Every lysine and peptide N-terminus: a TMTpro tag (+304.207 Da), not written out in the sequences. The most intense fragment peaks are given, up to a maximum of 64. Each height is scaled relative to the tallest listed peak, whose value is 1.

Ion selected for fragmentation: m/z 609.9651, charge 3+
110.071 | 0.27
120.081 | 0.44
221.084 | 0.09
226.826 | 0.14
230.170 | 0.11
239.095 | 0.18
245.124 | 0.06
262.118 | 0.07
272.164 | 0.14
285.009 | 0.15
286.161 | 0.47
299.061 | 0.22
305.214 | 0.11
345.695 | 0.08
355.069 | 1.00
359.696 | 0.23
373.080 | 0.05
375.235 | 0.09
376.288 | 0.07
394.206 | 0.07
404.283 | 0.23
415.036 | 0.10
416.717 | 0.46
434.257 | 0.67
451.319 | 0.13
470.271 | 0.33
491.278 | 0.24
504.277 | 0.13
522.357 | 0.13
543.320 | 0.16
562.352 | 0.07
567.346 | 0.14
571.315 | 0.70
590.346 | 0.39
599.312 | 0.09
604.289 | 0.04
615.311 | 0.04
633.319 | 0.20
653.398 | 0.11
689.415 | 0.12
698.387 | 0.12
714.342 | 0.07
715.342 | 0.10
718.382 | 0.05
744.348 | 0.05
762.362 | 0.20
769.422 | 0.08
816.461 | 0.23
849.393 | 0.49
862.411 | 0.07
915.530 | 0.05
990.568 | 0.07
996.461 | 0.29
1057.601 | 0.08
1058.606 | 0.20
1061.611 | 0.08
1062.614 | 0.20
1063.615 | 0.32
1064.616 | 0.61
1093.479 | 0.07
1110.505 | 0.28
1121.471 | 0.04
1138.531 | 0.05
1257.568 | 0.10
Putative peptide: EHFNFSEEEISR 99%
PTMs: only the fixed ones
Chemical formula: C74[13C]7H119N19[15N]2O27
Matched intensity: 46%
Protein: ABC-type organic solvent resistance transport system ATP-binding protein (Bd3412, Q6MHX2)
Protein positions: 112-123
Protein's organism: Bdellovibrio bacteriovorus
Measured neutral mass: 1826.873 Da
Labelled peaks: 110.071: immonium H; 120.081: immonium F; 245.124: y_2-NH3; 262.118: int. FN; 286.161: b_2++; 305.214: intact tag; 359.696: b_3++; 375.235: y_3; 416.717: b_4++; 434.257: b_1; 504.277: y_4; 543.320: a_2; 571.315: b_2; 604.289: p-NH3+++; 615.311: y_5-H2O; 633.319: y_5; 718.382: b_3; 744.348: y_6-H2O; 762.362: y_6; 849.393: y_7; 996.461: y_8; 1093.479: y_9-NH3; 1110.505: y_9; 1257.568: y_10
Likely co-fragmented peptide: GEVVSSTFDEPPTR, 3+, precursor 608.98. Ions: 470.271: y_4; 491.278: b_2; 590.346: b_3; 599.312: y_5; 689.415: b_4; 714.342: y_6

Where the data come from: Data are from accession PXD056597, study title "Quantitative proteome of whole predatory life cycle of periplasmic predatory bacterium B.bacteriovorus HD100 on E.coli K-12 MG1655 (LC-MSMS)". Sample organism: Bdellovibrio bacteriovorus HD100. Proteins were cut into peptides with trypsin. The instrument used was Orbitrap Fusion Lumos.